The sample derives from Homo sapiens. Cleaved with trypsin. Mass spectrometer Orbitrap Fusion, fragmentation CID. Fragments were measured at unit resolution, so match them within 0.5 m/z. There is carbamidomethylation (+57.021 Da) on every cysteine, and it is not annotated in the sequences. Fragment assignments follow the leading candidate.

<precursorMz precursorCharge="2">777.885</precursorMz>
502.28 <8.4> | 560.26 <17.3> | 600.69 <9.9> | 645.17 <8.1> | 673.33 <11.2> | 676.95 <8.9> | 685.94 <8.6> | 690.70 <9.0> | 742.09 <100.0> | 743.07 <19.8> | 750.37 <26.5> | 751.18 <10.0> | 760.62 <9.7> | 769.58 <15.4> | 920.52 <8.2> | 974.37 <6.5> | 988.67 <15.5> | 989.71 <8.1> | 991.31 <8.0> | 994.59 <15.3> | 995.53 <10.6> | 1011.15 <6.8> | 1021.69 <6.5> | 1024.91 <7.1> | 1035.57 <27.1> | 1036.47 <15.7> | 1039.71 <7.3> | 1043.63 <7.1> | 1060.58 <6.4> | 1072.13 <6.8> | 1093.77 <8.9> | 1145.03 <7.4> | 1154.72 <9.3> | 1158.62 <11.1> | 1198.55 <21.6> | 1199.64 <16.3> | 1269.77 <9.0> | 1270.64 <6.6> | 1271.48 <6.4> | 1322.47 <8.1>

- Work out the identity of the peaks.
  y6 690.70, y8 920.52, y9 1035.57, y10 1198.55, y11 1269.77, y12^2+ 685.94, b7 750.37, b11 1154.72, b5-H2O 502.28, b7 13C 751.18, y9 13C 1036.47, y10 13C 1199.64, y11 13C 1270.64

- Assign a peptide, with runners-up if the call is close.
  1. LATAYDDDTTSLLR (0.99)

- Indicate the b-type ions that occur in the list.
  b7 and b11.

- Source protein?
  Afadin- and alpha-actinin-binding protein (SSX2IP, Q9Y2D8), residues 408 to 421.